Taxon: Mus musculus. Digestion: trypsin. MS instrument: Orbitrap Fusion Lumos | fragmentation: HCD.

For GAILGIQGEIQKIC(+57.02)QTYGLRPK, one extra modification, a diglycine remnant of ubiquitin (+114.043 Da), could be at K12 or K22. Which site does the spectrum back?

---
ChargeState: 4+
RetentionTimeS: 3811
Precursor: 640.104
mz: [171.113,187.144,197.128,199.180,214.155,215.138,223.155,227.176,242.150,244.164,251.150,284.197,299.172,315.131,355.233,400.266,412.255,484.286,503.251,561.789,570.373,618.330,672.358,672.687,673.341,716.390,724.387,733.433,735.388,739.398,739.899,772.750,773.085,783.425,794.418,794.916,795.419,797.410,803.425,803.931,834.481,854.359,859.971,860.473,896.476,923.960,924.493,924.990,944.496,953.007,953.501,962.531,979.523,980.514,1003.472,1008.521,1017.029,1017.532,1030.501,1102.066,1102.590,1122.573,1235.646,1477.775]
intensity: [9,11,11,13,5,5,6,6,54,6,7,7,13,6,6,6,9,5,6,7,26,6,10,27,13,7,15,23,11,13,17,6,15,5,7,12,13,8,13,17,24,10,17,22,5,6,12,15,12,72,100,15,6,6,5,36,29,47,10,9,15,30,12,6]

y5 at 570.373, y7 at 834.481 and y9 at 1122.573: consistent with K12, not with K22. Localized to K12: GAILGIQGEIQK(+114.04)IC(+57.02)QTYGLRPK.

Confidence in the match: near certain
Explained peaks: {"internal-LG": 171.113, "internal-IL-CO": 199.180, "a3": 214.155, "internal-IL": 227.176, "b3": 242.150, "y2": 244.164, "internal-ILG": 284.197, "internal-GIQ": 299.172, "internal-QGE": 315.131, "b4": 355.233, "y3": 400.266, "b5": 412.255, "internal-IQK(+114.04)": 484.286, "y9 2+": 561.789, "y5": 570.373, "y10 2+": 618.330, "y6": 733.433, "y11 2+": 739.398, "y11 2+ isotope": 739.899, "y19 3+": 772.750, "y19 3+ isotope": 773.085, "y12-H2O 2+": 794.418, "y12-NH3 2+": 794.916, "y12-NH3 2+ isotope": 795.419, "y12 2+": 803.425, "y12 2+ isotope": 803.931, "y7": 834.481, "y13 2+": 859.971, "y13 2+ isotope": 860.473, "y14 2+": 924.493, "y14 2+ isotope": 924.990, "y15-NH3 2+": 944.496, "y15 2+": 953.007, "y15 2+ isotope": 953.501, "y8": 962.531, "y16-NH3 2+": 1008.521, "y16 2+": 1017.029, "y16 2+ isotope": 1017.532, "y18 2+": 1102.066, "y9": 1122.573, "y10": 1235.646, "y11": 1477.775}